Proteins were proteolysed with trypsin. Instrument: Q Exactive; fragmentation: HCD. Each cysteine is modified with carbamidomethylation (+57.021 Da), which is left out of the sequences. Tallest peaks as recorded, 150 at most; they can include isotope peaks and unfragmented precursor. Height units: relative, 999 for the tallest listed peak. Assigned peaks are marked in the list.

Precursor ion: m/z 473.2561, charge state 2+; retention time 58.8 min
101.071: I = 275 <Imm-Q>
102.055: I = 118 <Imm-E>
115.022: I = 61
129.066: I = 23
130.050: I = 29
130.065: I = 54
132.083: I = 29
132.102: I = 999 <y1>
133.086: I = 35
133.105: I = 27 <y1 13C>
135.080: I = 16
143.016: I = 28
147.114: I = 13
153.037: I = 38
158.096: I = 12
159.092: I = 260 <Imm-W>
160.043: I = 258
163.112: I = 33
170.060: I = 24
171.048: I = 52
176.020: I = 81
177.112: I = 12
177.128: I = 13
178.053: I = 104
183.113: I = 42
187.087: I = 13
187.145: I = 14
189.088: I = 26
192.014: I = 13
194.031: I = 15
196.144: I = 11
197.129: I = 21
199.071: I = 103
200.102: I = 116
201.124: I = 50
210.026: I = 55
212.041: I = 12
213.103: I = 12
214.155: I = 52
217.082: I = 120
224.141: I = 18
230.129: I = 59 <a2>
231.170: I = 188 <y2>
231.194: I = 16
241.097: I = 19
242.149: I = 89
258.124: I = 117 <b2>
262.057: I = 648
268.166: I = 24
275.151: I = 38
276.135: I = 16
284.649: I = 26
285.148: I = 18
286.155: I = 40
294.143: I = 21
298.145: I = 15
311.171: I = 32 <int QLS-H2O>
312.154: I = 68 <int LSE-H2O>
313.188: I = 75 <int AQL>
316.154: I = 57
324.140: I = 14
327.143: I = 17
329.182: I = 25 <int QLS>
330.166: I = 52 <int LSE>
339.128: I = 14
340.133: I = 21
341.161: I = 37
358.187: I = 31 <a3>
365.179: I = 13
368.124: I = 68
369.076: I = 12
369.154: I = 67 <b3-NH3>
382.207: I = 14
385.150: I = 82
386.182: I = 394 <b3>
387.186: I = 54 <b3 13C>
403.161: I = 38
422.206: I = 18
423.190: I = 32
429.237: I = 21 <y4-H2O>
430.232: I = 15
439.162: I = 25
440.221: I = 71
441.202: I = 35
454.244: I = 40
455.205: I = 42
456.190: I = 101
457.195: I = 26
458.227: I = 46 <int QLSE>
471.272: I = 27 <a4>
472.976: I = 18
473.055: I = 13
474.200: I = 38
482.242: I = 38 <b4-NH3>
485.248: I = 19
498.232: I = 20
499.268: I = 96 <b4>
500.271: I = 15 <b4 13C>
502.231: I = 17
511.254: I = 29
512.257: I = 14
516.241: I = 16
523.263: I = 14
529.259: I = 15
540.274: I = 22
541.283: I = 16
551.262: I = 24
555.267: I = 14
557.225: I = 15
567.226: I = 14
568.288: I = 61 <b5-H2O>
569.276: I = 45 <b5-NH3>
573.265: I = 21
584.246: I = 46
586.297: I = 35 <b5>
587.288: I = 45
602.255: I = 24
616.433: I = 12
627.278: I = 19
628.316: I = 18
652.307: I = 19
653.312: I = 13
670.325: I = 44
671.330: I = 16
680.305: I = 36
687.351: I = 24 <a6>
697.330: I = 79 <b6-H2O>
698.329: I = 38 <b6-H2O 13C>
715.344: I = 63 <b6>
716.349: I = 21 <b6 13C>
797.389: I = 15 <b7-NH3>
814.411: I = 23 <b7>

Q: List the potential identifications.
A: WAQLSEVL, 99%